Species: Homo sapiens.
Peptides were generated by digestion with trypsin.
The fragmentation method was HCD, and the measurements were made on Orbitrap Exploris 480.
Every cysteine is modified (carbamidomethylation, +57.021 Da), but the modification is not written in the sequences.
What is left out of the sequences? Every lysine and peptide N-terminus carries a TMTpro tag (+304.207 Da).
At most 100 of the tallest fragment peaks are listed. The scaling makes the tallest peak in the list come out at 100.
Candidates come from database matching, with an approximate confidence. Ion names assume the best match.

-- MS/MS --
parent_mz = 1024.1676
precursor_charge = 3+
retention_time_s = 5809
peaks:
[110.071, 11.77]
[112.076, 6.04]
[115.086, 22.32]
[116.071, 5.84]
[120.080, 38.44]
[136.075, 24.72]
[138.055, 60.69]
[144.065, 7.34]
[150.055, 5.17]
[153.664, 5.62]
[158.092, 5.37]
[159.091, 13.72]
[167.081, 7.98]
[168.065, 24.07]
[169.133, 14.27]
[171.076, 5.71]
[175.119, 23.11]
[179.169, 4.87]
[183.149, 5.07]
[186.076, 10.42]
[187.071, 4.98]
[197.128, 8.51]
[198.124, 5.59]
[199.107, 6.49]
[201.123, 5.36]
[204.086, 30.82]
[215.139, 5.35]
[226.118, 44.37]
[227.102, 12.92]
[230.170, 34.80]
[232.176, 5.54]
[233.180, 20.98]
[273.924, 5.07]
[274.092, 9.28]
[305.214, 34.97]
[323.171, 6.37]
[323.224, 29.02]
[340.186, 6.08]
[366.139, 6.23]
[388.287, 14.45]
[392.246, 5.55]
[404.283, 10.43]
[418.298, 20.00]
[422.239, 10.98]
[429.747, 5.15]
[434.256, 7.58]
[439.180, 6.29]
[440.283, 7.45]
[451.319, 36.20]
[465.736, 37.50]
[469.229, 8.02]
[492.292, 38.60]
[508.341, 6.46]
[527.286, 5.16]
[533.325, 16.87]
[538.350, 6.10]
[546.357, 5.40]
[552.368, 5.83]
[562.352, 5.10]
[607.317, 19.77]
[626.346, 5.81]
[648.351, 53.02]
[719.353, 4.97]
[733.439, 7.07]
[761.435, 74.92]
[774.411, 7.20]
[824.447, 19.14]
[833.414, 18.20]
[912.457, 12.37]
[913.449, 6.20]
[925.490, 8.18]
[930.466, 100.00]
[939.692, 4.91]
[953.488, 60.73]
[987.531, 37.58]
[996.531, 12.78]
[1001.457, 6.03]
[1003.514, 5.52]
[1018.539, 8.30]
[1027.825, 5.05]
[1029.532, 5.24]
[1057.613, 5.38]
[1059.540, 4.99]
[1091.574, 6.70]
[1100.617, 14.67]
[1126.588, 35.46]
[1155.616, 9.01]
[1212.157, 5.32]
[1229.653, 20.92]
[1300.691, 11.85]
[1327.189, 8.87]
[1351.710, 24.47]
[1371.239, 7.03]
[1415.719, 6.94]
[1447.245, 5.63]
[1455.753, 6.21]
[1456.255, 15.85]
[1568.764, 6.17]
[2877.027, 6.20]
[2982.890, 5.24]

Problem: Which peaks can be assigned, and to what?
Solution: y1+ +R (175.119) | y4+ +GFI (492.292) | y5+ +N(+0.98) (607.317) | y7+ +PE (833.414) | y8+ +P (930.466) | y8++ (465.736) | y9+ +V (1029.532) | y10+ +P (1126.588) | b1+ +E (434.256) | b2+ +V (533.325) | b3+ +D (648.351) | b4+ +L (761.435) | b6+ +PE (987.531) | b7+ +I (1100.617) | b8+ +E (1229.653) | b9+ +A (1300.691) | b10+ +D (1415.719) | y1-NH3+ (158.092) | y8-H2O+ (912.457) | a4+ (733.439) | int. PV-CO (169.133) | int. AD (187.071) | int. PV (197.128) | int. PQ-CO (198.124) | int. PE-CO (199.107) | int. PQ (226.118) | int. PE (227.102) | int. PQP (323.171) | int. LPE (340.186) | int. PQPV (422.239) | int. PPEN(+0.98) (439.180) | int. PEIE (469.229) | immonium F (120.080) | tag ion (305.214)

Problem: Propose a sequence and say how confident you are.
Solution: EVDLPEIEADSGCPQPVPPEN(+0.98)GFIR (99%)

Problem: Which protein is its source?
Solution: Complement component C6 (C6, P13671), residues 632 to 656.

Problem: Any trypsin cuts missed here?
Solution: Missed cleavages: none.